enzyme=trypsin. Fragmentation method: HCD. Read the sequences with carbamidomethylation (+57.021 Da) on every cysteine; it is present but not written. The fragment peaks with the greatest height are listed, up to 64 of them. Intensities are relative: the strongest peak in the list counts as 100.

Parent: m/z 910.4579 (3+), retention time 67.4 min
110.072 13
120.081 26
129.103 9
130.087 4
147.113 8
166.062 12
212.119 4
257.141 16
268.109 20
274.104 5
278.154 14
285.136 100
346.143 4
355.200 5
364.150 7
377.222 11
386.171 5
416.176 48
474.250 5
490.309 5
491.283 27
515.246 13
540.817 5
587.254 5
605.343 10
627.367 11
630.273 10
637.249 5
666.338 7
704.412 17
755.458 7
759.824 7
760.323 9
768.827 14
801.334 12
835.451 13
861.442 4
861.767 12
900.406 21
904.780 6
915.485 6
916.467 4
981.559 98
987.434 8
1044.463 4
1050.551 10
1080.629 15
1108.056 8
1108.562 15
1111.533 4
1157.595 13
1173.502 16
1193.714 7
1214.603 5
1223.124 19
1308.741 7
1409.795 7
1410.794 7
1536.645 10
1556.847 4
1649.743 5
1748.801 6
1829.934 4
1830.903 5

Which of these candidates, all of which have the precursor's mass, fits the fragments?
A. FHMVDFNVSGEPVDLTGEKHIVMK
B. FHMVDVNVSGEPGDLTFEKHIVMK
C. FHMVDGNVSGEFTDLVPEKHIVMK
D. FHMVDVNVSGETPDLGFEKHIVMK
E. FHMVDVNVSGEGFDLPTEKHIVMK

C, peptide FHMVDGNVSGEFTDLVPEKHIVMK. Matched fragment ions of the b and y series: 14 for A, 14 for B, 34 for C, 14 for D and 14 for E.

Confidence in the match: firm, 99%
Explained peaks:
147.113: y1
278.154: y2
377.222: y3
490.309: y4
627.367: y5
755.458: y6
981.559: y8
491.283: y8++
1080.629: y9
540.817: y9++
1193.714: y10
1308.741: y11
1409.795: y12
1556.847: y13
1829.934: y16
915.485: y16++
1050.551: y19++
1108.056: y20++
1157.595: y21++
1223.124: y22++
285.136: b2
416.176: b3
515.246: b4
630.273: b5
801.334: b7
900.406: b8
987.434: b9
1044.463: b10
1173.502: b11
587.254: b11++
1536.645: b14
768.827: b14++
1649.743: b15
1748.801: b16
129.103: y1-H2O
130.087: y1-NH3
1214.603: y22-NH3++
759.824: b14-H2O++
760.323: b14-NH3++
1111.533: b20-H2O++
257.141: a2
904.780: precursor-NH3+++
274.104: int. SGE
346.143: int. MVD
355.200: int. PEK
364.150: int. FTD
386.171: int. VDGN
605.343: int. PEKHI
704.412: int. PEKHIV
110.072: imm H
120.081: imm F
1108.562: y20++ 13C
1410.794: y12 13C